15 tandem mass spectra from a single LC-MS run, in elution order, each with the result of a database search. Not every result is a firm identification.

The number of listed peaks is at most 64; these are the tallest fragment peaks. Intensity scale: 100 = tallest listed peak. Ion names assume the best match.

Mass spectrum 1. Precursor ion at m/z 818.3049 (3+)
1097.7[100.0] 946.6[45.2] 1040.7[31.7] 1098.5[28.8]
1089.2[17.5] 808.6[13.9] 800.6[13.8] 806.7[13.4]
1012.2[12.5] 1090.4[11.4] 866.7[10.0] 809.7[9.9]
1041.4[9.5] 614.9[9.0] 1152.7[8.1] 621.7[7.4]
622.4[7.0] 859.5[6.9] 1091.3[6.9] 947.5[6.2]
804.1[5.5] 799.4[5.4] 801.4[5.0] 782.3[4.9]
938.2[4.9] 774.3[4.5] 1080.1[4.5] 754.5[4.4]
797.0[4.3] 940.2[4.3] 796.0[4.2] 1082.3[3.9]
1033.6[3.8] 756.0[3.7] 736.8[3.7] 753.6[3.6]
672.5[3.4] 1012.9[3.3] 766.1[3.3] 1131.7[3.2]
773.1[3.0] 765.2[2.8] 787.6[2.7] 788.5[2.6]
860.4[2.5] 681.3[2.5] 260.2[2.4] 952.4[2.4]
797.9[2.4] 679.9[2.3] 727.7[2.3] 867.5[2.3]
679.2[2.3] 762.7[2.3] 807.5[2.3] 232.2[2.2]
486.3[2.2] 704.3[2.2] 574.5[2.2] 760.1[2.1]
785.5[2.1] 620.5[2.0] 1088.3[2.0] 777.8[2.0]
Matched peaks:
232.2  a2
260.2  b2
614.9  y10 2+
859.5  y14 2+
866.7  b15 2+
946.6  y15 2+
1012.2  y16 2+
1040.7  y17 2+
1089.2  y18-NH3 2+
1097.7  y18 2+
Possible identities:
- C[+57.0215]VNGMC[+71.0371]VC[+57.0215]DDGYTGEDC[+57.0215]RDR | 0.40
- anything else | 0.60

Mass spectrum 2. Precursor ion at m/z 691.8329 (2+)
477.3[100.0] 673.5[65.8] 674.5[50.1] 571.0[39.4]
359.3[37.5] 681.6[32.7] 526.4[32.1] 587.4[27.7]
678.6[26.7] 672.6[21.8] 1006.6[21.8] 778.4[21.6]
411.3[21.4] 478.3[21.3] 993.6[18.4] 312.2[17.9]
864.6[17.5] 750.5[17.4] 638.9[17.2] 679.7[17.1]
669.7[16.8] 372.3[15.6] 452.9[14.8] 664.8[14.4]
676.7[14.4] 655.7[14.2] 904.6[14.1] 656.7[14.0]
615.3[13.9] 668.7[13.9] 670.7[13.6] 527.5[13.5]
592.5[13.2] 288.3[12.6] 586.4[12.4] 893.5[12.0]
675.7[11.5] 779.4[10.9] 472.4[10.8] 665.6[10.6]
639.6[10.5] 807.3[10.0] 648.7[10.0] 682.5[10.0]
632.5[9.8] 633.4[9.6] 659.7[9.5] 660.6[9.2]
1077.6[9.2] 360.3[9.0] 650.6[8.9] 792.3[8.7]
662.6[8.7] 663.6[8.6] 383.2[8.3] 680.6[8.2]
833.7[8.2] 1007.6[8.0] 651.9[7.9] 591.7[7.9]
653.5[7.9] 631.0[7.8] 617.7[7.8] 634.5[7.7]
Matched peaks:
288.3  y2
359.3  y3
360.3  y3 13C
372.3  b3-H2O
472.4  y4
571.0  y9 2+
587.4  y5
615.3  b5-H2O
750.5  y6
778.4  b6-H2O
864.6  y7
993.6  y8
1006.6  b8-H2O
1077.6  b9-H2O
Possible identities:
- EIM[+15.9949]ENYN[+0.9840]IALR | 0.95

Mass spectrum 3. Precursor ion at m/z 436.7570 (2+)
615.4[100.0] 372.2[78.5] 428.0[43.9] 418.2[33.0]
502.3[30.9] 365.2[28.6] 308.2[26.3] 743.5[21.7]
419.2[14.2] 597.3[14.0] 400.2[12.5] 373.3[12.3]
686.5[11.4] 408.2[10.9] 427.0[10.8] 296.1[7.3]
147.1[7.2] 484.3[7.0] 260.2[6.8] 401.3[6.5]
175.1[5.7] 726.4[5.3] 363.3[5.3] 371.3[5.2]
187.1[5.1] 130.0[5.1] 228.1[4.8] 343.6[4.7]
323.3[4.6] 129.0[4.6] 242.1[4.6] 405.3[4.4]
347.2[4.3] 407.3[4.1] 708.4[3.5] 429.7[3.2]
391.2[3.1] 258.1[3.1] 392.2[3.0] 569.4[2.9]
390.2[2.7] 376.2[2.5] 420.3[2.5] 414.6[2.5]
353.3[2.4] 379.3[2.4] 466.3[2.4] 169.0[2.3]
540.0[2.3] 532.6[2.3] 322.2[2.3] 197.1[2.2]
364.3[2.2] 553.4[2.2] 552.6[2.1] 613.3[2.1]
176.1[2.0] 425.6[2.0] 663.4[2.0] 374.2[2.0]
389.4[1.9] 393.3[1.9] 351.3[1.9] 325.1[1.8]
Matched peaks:
147.1  y1
169.0  b2-H2O
187.1  b2
258.1  b3
260.2  y2
308.2  y5 2+
353.3  b4-H2O
371.3  b4
372.2  y7 2+
373.3  y3
374.2  y3 13C
428.0  precursor-H2O 2+
484.3  y4-H2O
502.3  y4
597.3  y5-H2O
613.3  b6
615.4  y5
686.5  y6
708.4  b7-H2O
743.5  y7
Possible identities:
- Q[+0.9840]GALELIK | 0.99

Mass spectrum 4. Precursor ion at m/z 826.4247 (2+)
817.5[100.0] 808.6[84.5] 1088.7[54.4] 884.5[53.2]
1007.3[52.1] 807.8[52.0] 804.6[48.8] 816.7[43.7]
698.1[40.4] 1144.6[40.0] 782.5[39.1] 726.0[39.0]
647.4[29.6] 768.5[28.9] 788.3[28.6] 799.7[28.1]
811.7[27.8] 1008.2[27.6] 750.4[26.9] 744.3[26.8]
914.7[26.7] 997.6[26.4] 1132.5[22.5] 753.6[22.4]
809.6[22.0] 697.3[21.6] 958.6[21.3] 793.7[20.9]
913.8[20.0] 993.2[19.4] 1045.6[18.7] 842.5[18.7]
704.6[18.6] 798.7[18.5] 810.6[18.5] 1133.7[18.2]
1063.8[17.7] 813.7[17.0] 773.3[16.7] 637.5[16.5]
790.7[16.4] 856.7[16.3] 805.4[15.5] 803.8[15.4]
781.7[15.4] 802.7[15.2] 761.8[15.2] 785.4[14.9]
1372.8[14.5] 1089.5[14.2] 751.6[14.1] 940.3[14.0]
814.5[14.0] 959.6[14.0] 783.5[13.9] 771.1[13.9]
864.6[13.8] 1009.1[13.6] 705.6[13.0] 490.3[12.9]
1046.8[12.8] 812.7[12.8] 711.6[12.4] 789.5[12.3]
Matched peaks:
490.3  b4-H2O
637.5  b5-H2O
698.1  y11 2+
768.5  b6
817.5  precursor-H2O 2+
884.5  y7
997.6  y8
1144.6  y9
1372.8  b11-H2O
Possible identities:
- EQHLFLPFSYKN[+0.9840]K | 0.55
- anything else | 0.45

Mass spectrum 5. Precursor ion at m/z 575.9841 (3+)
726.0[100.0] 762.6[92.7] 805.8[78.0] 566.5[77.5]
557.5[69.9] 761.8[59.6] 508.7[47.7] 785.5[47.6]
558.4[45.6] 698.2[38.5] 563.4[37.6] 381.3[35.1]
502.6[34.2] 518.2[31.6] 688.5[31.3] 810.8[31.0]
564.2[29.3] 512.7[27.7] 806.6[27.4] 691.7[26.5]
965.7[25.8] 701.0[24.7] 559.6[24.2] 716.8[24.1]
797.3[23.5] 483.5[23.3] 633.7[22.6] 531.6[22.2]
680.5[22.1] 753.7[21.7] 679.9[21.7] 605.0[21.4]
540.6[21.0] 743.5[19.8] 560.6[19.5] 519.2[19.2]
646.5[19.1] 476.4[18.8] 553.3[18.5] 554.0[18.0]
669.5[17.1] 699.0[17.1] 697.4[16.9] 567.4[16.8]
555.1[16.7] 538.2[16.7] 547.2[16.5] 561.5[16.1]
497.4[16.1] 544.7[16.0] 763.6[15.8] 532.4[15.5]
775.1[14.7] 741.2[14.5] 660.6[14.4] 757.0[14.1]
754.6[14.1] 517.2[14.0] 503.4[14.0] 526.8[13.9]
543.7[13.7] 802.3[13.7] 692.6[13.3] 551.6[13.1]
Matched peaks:
381.3  b6 2+
476.4  y4
483.5  y8 2+
605.0  y10 2+
646.5  b5
669.5  y11 2+
688.5  y6
726.0  y12 2+
743.5  b6-H2O
965.7  y8
Possible identities:
- FKLEKN[+0.9840]YNLVESLK | 0.95

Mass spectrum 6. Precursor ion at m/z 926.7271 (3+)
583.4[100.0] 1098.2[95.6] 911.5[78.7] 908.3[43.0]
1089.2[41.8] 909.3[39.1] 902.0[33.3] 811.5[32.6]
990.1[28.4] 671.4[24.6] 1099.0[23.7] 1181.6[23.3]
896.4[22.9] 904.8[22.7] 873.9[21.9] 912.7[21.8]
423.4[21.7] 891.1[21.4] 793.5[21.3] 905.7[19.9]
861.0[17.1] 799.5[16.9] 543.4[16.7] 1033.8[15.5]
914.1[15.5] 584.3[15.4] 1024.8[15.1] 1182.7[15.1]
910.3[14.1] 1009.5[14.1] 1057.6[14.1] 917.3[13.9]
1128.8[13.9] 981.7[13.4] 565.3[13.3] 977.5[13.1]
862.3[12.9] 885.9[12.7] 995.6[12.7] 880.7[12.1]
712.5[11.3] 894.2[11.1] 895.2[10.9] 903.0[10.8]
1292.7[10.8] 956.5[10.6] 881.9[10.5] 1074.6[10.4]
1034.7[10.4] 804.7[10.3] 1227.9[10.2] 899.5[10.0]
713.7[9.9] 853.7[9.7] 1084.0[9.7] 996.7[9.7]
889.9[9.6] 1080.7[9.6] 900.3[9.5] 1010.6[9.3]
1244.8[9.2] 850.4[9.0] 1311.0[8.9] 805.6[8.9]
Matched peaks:
565.3  y5-H2O
583.4  y5
584.3  y5 13C
712.5  y6
799.5  y7
804.7  b14 2+
861.0  b15 2+
977.5  b8
990.1  b17 2+
1033.8  b18 2+
1057.6  y9
1089.2  b19-H2O 2+
1098.2  b19 2+
1244.8  y22 2+ or b22 2+
Possible identities:
- C[+57.0215]EC[+57.0215]HAGYVGDGLQC[+57.0215]LEESEPPVDR via the M+1 peak | 0.85
- anything else | 0.15

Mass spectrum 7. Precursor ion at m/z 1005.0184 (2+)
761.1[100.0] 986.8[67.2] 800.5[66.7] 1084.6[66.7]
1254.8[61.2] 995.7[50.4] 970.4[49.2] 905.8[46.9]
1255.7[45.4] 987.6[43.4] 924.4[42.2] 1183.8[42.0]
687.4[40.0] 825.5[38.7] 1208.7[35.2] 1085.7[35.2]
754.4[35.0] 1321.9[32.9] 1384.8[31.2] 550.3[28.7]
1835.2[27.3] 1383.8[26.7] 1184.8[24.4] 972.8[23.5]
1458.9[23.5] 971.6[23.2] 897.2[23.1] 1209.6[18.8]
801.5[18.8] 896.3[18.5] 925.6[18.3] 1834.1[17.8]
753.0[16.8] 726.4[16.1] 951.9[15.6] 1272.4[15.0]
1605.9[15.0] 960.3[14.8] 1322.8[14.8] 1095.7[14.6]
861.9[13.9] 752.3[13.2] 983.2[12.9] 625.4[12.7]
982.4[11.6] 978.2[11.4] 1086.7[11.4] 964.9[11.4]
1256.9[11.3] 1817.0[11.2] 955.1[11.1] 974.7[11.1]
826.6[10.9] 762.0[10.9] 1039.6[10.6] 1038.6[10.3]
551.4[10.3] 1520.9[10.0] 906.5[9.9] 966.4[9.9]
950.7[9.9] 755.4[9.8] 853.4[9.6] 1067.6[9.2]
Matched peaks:
550.3  y4
551.4  y4 13C
625.4  b6
687.4  y5
726.4  a7
754.4  b7
755.4  b7 13C
761.1  y13 2+
800.5  y6
801.5  y6 13C
825.5  b8
826.6  b8 13C
861.9  y15 2+
905.8  y16 2+
924.4  b9
925.6  b9 13C
955.1  y17 2+
970.4  y8
971.6  y8 13C
995.7  precursor-H2O 2+
1038.6  b10
1067.6  y9-NH3 or a11
1084.6  y9
1085.7  y9 13C
1095.7  b11
1183.8  y10
1184.8  y10 13C
1208.7  b12
1209.6  b12 13C
1254.8  y11
1255.7  y11 13C
1321.9  b13
1322.8  b13 13C
1383.8  y12
1458.9  b14
1520.9  y13
1605.9  b15
1817.0  b17-NH3
1834.1  b17
Possible identities:
- VVSSDHEAVNGILHFIDR via the M+1 peak | 0.99

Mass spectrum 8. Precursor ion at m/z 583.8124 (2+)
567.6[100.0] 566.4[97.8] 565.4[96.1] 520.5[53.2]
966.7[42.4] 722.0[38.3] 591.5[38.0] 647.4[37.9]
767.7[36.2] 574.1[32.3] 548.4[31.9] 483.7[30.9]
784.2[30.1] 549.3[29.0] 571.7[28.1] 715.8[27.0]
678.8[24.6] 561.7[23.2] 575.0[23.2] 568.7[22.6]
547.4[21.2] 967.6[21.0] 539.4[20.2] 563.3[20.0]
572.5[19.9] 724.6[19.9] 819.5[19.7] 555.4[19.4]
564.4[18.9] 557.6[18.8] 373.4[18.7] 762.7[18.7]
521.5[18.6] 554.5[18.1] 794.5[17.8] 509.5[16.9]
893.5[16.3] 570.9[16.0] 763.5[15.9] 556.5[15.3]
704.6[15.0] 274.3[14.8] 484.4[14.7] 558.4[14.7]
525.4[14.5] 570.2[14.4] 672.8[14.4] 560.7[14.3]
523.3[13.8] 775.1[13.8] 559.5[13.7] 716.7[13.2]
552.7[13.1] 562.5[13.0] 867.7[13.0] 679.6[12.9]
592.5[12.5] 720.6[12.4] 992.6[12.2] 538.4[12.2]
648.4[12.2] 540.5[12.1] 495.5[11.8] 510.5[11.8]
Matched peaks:
274.3  y2
373.4  y3
520.5  y4
521.5  y4 13C
548.4  y9 2+
591.5  y5
592.5  y5 13C
647.4  b6
648.4  b6 13C
704.6  y6
794.5  b7
819.5  y7
893.5  b8
966.7  y8
967.6  y8 13C
992.6  b9
Possible identities:
- AQ[+0.9840]FDLAFVVR | 0.98

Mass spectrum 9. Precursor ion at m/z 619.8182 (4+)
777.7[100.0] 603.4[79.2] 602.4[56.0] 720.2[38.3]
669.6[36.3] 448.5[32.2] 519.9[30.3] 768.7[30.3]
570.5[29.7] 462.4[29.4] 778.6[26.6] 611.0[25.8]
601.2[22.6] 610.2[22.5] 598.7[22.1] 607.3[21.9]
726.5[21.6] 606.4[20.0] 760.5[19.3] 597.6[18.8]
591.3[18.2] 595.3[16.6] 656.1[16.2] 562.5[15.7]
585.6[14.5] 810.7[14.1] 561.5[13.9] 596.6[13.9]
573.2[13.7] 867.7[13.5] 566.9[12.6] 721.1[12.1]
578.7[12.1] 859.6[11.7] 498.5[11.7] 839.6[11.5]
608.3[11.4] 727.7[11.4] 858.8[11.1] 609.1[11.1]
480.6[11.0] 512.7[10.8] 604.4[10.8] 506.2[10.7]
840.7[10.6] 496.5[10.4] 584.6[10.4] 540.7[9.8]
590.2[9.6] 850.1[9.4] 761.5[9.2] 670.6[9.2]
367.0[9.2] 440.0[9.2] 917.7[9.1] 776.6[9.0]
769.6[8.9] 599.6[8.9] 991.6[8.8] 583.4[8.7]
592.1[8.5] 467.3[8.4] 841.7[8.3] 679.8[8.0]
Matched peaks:
462.4  b7 2+
519.9  b8 2+
591.3  y10 2+
595.3  b5-H2O or y5-H2O
669.6  y12 2+
720.2  y13 2+
726.5  y6
727.7  y6 13C
760.5  b6
761.5  b6 13C
777.7  y14 2+ or b20 3+
839.6  y7
Possible identities:
- LFHTNFYDTVGTIQLIN[+0.9840]DHVK | 0.80
- anything else | 0.20

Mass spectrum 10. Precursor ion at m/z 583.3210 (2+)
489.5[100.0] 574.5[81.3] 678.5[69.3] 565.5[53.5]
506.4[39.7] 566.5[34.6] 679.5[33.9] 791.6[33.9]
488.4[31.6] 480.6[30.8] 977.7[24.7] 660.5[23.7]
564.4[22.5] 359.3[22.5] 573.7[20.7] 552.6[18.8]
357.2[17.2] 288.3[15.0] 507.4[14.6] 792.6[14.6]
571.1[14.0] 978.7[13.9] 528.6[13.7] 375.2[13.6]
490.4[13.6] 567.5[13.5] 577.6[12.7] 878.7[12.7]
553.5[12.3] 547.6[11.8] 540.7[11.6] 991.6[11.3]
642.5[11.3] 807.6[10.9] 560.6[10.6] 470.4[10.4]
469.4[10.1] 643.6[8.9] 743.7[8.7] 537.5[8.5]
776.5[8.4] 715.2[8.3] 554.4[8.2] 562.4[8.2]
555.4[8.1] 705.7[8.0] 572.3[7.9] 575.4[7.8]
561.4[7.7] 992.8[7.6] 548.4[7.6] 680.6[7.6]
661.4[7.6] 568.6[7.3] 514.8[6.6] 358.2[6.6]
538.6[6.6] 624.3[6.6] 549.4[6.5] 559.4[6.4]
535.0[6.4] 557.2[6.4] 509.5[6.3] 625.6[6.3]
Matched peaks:
288.3  y2
357.2  b3-H2O
359.3  y3
375.2  b3
470.4  b4-H2O
488.4  b4
489.5  y8 2+
506.4  y4
507.4  y4 13C
559.4  y5-H2O
574.5  precursor-H2O 2+
577.6  y5
642.5  b6-H2O
660.5  b6 or y6-H2O
678.5  y6
679.5  y6 13C
791.6  y7
792.6  y7 13C
807.6  b7
878.7  b8
977.7  y8
978.7  y8 13C
991.6  b9
992.8  b9 13C
Possible identities:
- STWLTAFALR | 0.99

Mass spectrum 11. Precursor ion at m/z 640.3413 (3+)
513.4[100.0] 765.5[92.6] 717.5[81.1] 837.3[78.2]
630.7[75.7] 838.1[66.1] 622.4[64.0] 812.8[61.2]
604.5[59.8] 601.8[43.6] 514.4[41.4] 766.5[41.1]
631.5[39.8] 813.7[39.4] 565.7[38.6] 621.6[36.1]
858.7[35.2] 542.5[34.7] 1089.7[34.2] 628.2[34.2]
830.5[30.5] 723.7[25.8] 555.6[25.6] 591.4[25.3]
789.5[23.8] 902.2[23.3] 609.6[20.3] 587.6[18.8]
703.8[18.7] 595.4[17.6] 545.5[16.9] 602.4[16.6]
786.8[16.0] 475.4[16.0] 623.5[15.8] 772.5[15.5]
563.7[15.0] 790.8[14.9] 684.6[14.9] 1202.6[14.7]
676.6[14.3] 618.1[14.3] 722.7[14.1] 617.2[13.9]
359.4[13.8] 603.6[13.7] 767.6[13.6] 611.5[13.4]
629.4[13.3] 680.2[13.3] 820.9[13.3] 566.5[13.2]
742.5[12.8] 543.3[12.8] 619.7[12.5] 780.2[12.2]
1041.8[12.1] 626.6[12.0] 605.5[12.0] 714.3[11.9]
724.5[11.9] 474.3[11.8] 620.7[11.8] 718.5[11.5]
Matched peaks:
359.4  y7 2+
475.4  y5
513.4  b5
514.4  b5 13C
545.5  b10 2+
565.7  y11 2+
601.8  b11 2+
604.5  y6
605.5  y6 13C
626.6  b6
717.5  y7
718.5  y7 13C
772.5  b7-NH3
789.5  b7
858.7  b16 2+
1089.7  b10
1202.6  b11
Possible identities:
- VGLNELYN[+0.9840]GQILETIGGK | 0.80
- VGLNELYNGQ[+0.9840]ILETIGGK | 0.05

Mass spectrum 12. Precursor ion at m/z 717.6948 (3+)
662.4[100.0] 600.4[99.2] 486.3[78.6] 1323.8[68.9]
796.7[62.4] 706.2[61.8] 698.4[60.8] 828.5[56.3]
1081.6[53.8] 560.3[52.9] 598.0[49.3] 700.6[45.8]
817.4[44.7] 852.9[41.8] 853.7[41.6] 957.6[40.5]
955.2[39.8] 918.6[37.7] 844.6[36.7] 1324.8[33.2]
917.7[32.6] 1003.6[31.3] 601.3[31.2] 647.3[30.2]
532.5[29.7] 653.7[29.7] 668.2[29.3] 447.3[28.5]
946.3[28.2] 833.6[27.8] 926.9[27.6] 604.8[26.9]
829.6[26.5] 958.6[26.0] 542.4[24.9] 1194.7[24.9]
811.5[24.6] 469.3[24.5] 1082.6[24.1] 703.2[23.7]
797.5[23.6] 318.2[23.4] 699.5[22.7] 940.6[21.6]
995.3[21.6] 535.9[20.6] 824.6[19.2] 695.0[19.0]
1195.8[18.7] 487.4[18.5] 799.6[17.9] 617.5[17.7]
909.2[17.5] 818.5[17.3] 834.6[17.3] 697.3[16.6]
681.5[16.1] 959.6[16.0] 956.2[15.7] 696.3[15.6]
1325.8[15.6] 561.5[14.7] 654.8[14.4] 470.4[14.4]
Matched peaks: -
Possible identities: unassigned

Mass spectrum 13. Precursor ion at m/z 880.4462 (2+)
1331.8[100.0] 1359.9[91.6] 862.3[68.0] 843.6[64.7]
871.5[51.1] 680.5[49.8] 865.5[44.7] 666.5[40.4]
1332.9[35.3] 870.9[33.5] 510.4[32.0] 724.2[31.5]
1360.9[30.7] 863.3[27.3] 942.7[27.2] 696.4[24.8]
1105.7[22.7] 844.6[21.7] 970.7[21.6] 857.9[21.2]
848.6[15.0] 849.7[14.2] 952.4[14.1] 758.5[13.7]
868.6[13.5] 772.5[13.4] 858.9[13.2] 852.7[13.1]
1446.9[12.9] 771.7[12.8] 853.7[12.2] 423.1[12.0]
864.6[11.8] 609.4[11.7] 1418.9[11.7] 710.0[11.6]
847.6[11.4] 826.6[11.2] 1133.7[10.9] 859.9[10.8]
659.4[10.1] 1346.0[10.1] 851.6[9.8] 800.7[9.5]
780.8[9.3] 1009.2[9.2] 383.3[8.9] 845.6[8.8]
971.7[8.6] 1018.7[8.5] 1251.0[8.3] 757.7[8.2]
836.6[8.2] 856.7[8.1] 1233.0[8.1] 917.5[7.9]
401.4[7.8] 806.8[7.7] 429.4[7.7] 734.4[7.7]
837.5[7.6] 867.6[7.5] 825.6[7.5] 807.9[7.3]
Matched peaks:
401.4  a4
429.4  b4
510.4  y4
609.4  y5
666.5  y11 2+
696.4  y6
710.0  y12 2+
825.6  y7-H2O
826.6  y7-NH3
843.6  y7
844.6  y7 13C
871.5  precursor-H2O 2+
917.5  b8
942.7  y8
1105.7  y9
1133.7  b10-H2O
1331.8  y11
1332.9  y11 13C
1418.9  y12
Possible identities:
- [+27.9949]-ISLSPEYVFSVSTFR | 0.40
- ISLS[+27.9949]PEYVFSVSTFR | 0.35
- IS[+27.9949]LSPEYVFSVSTFR | 0.10
- anything else | 0.15

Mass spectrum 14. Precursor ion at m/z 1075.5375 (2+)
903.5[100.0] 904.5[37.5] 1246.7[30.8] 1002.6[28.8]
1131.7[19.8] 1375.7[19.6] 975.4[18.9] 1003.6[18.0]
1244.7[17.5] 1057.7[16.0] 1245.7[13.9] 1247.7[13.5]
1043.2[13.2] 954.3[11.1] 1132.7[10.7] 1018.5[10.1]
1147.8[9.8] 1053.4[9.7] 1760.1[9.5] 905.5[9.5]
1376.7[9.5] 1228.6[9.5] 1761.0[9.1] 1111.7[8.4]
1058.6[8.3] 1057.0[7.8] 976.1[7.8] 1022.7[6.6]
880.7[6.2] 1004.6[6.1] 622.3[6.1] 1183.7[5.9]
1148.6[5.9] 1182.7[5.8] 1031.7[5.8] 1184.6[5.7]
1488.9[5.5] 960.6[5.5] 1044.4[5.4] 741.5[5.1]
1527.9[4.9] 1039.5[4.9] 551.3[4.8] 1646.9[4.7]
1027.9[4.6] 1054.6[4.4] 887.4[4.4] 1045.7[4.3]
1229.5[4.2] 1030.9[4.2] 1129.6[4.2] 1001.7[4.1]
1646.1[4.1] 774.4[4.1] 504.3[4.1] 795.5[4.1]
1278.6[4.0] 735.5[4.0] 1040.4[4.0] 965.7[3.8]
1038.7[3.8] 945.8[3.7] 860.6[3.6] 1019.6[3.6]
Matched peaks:
551.3  y4
622.3  y5
735.5  y6
774.4  b7
880.7  y16 2+
887.4  b8-H2O
903.5  y8
904.5  y8 13C
905.5  b8
954.3  y17 2+
1002.6  y9
1003.6  y9 13C
1018.5  b9
1019.6  b9 13C
1129.6  b10-H2O
1131.7  y10
1132.7  y10 13C
1147.8  b10
1148.6  b10 13C
1228.6  b11-H2O
1229.5  b11-H2O 13C
1244.7  y11
1245.7  y11 13C
1246.7  b11
1247.7  b11 13C
1375.7  y12
1376.7  y12 13C
1488.9  y13
1527.9  b14
1760.1  y16
1761.0  y16 13C
Possible identities:
- LEM[+15.9949]PSSLMLEVPALADFNR via the M+1 peak | 0.95

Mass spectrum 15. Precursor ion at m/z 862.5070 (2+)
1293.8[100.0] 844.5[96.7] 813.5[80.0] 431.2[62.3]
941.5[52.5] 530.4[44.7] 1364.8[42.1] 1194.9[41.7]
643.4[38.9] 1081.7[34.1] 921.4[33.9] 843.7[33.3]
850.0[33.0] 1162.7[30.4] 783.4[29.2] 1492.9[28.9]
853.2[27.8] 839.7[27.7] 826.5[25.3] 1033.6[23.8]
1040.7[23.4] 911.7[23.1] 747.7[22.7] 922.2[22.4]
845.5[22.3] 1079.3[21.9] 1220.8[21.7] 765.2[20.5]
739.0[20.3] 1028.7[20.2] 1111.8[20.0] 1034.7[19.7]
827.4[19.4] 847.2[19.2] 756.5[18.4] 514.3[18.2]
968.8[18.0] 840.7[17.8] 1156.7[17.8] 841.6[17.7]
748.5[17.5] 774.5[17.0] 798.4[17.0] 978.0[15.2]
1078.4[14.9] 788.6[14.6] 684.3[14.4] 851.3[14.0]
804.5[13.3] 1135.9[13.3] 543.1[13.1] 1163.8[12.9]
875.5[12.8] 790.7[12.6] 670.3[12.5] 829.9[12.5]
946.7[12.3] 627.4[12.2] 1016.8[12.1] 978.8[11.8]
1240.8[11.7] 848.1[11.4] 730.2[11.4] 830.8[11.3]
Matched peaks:
431.2  y4
530.4  y5
643.4  y6
684.3  b7
756.5  y7
783.4  b8
813.5  y8
911.7  b9
941.5  y9
1040.7  y10
1081.7  b11
1194.9  b12
1240.8  y12
1293.8  b13
1364.8  b14
1492.9  b15
Possible identities:
- VLSALQ[+0.9840]AVQGLLVAQGR | 0.98

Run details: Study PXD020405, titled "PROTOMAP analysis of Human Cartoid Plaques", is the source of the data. Sampled organism(s): Homo sapiens. Experimental condition: material: carotid atherosclerotic plaque tissue; clinical group: carotid atherosclerosis; method: SDS-PAGE in-gel tryptic digest, label-free LC-MS/MS; fraction: gel band 1. The protease here was trypsin. Note that fragmentation was by CID. The fragment scans are low resolution (about ±0.5 m/z).